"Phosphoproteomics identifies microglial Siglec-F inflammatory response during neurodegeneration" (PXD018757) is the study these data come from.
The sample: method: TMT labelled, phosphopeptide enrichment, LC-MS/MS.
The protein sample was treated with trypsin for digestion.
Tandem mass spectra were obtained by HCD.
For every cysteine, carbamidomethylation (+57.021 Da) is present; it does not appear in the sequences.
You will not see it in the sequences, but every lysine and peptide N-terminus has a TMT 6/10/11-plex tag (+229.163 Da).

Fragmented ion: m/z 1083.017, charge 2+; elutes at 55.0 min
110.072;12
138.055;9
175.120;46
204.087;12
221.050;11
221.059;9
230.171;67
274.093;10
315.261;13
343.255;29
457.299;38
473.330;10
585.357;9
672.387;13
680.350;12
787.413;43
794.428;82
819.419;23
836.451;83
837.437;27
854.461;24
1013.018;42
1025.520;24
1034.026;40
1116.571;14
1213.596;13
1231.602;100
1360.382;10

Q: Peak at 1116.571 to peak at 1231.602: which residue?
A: The gap comes to 115.031. The residue that fits is aspartate (D), residue mass 115.027.

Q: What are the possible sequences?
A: LNQSDSIEDPNS[+79.9663]PAGRR
Confidence: 98%

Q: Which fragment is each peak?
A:
* 175.120 = y1
* 343.255 = b1
* 457.299 = b2
* 585.357 = b3
* 672.387 = b4
* 787.413 = b5
* 1116.571 = b8
* 1231.602 = b9
* 836.451 = y8-98
* 1213.596 = b9-18
* 315.261 = a1
* 1034.026 = prec-98(2+)
* 230.171 = intact tag